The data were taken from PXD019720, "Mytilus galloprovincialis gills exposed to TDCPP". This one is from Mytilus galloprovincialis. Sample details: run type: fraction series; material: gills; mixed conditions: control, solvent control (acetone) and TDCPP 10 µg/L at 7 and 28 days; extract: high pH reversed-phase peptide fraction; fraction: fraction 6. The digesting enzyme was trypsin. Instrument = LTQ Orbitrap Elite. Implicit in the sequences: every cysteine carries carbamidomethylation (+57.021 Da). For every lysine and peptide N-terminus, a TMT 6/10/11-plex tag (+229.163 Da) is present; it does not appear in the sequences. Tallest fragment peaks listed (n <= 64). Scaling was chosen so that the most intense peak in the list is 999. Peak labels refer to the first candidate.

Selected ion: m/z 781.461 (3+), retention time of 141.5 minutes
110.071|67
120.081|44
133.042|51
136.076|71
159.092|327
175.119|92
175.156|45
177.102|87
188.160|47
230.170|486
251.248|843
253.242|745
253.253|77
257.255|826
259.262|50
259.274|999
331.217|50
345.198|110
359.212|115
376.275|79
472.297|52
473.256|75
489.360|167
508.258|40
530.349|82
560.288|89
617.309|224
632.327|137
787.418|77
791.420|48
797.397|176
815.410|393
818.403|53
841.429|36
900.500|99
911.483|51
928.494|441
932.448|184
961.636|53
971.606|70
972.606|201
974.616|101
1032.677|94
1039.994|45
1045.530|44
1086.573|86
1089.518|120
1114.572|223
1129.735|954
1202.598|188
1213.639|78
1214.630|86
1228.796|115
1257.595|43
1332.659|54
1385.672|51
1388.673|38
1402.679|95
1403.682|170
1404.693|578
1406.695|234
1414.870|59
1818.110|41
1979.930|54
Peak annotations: 489.360 -> y(2) | 961.636 -> y(4) | 1032.677 -> y(5) | 1129.735 -> y(6) | 1228.796 -> y(7) | 1414.870 -> y(8) | 345.198 -> b(1) | 473.256 -> b(2) | 560.288 -> b(3) | 617.309 -> b(4) | 815.410 -> b(6) | 928.494 -> b(7) | 1114.572 -> b(8) | 1213.639 -> b(9) | 797.397 -> b(6)-H2O | 787.418 -> a(6) | 900.500 -> a(7) | 1086.573 -> a(8) | 159.092 -> imm(W) | 230.170 -> tag ion
Suggested sequence: DQSGPTIWVPAKDKL
Est. probability: 99%
PTMs: only the fixed ones
Chemical formula: C99[13C]12H179N22[15N]3O29
Cleavages seen: 11 of 14
Protein: Disks large protein 1 (MGAL_10B041582, A0A8B6ENN7)
Position in protein: 777-791
Precursor neutral mass: 2341.361 Da